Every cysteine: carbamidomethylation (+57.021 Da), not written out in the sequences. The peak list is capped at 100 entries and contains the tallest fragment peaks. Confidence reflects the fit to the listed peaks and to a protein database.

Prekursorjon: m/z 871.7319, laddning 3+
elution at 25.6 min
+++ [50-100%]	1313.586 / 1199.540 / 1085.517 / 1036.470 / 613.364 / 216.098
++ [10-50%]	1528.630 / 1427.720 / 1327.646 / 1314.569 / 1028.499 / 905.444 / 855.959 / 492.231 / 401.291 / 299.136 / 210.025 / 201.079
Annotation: [(613.364, "y5"), (1028.499, "y9"), (1085.517, "y10 +G"), (1327.646, "y12 +EL")]
Peptide candidates:
1. ANECENPKEDVELGGDENPDIIR (60%)
Precursor neutral mass: 2612.174 Da

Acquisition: The sample: organism: Plasmodium falciparum; strain: NF54; extract: streptavidin pull-down of biotinylated proteins; method: nanoLC-MS/MS Orbitrap Exploris 480 DDA positive mode. Digestion: trypsin. The method of fragmentation was HCD.